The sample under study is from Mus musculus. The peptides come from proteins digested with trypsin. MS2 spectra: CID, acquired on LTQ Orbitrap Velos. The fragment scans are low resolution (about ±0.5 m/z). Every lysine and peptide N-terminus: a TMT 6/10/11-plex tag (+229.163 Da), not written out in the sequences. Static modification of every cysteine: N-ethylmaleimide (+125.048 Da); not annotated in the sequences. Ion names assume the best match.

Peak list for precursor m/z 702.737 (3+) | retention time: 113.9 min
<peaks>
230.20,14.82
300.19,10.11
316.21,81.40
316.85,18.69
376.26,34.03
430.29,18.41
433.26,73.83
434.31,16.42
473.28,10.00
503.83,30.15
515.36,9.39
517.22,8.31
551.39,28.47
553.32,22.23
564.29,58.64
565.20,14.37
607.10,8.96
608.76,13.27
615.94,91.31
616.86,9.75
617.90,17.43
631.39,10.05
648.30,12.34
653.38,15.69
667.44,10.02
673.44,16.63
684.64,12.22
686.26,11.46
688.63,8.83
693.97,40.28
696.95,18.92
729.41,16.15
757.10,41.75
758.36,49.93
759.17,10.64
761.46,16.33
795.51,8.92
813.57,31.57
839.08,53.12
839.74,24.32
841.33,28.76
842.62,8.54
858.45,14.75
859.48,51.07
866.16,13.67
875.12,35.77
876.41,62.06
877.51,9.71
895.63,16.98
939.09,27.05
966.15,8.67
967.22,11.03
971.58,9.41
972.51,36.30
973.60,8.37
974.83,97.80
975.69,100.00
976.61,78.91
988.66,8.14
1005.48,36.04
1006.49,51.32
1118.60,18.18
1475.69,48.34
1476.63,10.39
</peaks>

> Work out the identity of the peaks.
* 316.21 = y3^2
* 376.26 = y1
* 430.29 = b2
* 515.36 = y2-NH3
* 517.22 = b3
* 551.39 = y7^2
* 615.94 = y8^2
* 631.39 = y3
* 648.30 = b4
* 673.44 = y9^2
* 696.95 = prec-H2O^3
* 729.41 = y4-NH3 or b11-H2O^2
* 761.46 = b5
* 795.51 = y11^2
* 839.08 = y12^2
* 858.45 = b6-H2O or y5-NH3
* 866.16 = b13^2
* 876.41 = b6
* 877.51 = b6 M+1
* 895.63 = y13^2
* 971.58 = y6-NH3
* 988.66 = y6
* 1005.48 = b7
* 1118.60 = b8
* 1475.69 = b11
* 1476.63 = b11 M+1

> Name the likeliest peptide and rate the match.
SLSMLDEILEDVRK (99%)

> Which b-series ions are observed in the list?
b2, b3, b4, b5, b6, b7, b8, b11 and b13.

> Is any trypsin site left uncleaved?
1, located after R13.

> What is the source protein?
Transmembrane and coiled-coil domain-containing protein 3 (Tmco3, Q8BH01), residues 176 to 189.

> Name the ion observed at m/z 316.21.
You are looking at y3^2 at m/z 316.21, which corresponds to the last 3 residues (VRK), charge 2+.